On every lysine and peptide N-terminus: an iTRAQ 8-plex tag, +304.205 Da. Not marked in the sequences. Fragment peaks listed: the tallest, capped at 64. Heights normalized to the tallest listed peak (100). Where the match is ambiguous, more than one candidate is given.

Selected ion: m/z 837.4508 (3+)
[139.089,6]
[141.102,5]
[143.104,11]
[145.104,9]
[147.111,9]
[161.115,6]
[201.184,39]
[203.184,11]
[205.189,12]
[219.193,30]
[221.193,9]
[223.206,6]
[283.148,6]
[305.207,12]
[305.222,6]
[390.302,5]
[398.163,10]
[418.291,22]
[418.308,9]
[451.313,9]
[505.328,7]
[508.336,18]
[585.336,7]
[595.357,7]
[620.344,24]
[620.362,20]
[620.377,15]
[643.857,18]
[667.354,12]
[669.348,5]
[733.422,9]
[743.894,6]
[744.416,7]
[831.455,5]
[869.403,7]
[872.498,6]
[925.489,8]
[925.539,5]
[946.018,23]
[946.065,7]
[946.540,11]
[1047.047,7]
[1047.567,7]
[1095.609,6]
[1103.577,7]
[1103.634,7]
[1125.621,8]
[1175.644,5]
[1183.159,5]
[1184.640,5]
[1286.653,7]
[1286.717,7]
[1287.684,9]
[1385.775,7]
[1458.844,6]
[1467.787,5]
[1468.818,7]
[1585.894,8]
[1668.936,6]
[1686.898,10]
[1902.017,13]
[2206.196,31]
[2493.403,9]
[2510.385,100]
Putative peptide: ISDIRPGQDVTVTTNTGK
ID confidence: 99%
Modifications: only the fixed ones | Calculated mass: 2509.3961 Da | Share of listed intensity explained: 43% | Precursor neutral mass: 2509.331 Da | Residues the ladder does not order: I4-G7, Q8-D9, T11-V12, T13-N15
Explained peaks: 390.302 a1, 398.163 int. PGQD, 418.291 b1, 451.313 y1, 505.328 b2, 508.336 y2, 620.362 b3, 643.857 b9++, 831.455 parent-H2O+++, 872.498 b5-NH3, 925.539 y6, 946.018 y15++, 1047.047 y17++, 1125.621 y8, 1286.717 b9, 1385.775 b10, 1467.787 y11, 1468.818 b11-H2O, 1585.894 b12, 1668.936 b13-H2O, 1902.017 b15, 2510.385 parent

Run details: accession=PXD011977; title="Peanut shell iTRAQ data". Organism: Arachis hypogaea. Sample conditions: run type: fraction series; material: shell; extract: high-pH reversed-phase peptide fraction; itraq channels: mixed treatment conditions. Proteolytic enzyme: trypsin. Run on TripleTOF 5600.